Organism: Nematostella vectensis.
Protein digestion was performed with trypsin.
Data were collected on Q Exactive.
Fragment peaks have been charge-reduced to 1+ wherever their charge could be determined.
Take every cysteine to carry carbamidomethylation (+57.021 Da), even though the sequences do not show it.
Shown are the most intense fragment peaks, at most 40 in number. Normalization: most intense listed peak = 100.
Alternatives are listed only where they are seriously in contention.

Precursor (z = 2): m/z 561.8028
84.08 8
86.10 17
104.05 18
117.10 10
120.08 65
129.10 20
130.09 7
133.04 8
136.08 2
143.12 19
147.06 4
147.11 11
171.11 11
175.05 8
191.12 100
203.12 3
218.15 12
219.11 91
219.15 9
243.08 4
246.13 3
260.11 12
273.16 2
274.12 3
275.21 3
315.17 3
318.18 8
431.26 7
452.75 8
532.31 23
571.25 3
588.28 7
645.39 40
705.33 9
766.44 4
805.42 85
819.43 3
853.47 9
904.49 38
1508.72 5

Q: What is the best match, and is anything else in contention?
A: AFVCLTNVAK
ID confidence: high, 99%
Could also be: n/a

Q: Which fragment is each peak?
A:
| m/z | ion |
|---|---|
| 191.12 | a2+ |
| 219.11 | b2+ |
| 805.42 | y7+ |
| 120.08 | imm F |
| 645.39 | y6+ |
| 904.49 | y8+ |
| 532.31 | y5+ |
| 129.10 | y1-H2O+ |
| 143.12 | int. VA-CO |
| 86.10 | imm L/I |
| 260.11 | int. VC |
| 218.15 | y2+ |
| 147.11 | y1+ |
| 171.11 | int. VA |
| 318.18 | b3+ |
| 133.04 | imm C(cam) |
| 452.75 | y8++ |
| 84.08 | imm K-NH3 |
| 431.26 | y4+ |
| 130.09 | y1-NH3+ |
| 246.13 | int. CL-CO |
| 274.12 | int. CL |
| 315.17 | int. TNV |

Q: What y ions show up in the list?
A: y1, y2, y4, y5, y6, y7 and y8.